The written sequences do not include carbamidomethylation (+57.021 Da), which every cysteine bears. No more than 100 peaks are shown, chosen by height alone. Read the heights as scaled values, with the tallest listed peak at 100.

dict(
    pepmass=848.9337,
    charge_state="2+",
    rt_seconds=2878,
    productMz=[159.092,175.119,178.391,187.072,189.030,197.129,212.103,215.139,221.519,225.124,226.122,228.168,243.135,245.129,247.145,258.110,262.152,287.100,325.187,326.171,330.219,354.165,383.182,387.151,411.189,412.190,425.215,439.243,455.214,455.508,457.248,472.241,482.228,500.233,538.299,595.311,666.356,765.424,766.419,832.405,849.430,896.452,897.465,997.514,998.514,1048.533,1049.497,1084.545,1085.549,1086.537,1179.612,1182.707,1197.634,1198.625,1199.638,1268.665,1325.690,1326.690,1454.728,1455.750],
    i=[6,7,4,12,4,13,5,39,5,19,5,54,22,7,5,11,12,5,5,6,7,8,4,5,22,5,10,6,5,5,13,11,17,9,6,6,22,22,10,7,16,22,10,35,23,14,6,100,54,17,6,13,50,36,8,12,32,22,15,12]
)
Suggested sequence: ELEGALSTMVQLYSR (high, 99%)
Molecular formula: C73H121N19O25S; Calculated mass: 1695.8502 Da; Precursor mass error: +1.6 ppm; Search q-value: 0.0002; Protein's organism: Equus caballus
Annotation:
- y1, 175.119
- y2, 262.152
- y3, 425.215
- y4, 538.299
- y5, 666.356
- y6, 765.424
- y8, 997.514
- y9, 1084.545
- y10, 1197.634
- y11, 1268.665
- y12, 1325.690
- y13, 1454.728
- b2, 243.135
- b5, 500.233
- y10-H2O, 1179.612
- b2-H2O, 225.124
- b3-H2O, 354.165
- b4-H2O, 411.189
- b5-H2O, 482.228
- b6-H2O, 595.311
- a2, 215.139
- a5, 472.241
- int. EG, 187.072
- int. EGA, 258.110
- b4-H2O M+1, 412.190
- y8 M+1, 998.514
- y9 M+1, 1085.549
- y12 M+1, 1326.690

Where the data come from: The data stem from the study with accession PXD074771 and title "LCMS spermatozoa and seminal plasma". organism=Equus caballus. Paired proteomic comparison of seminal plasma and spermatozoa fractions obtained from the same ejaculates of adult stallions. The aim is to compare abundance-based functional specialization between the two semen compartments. The sample: material: seminal plasma. The peptides come from proteins digested with trypsin. The instrument was Q Exactive HF, and the fragmentation method was HCD.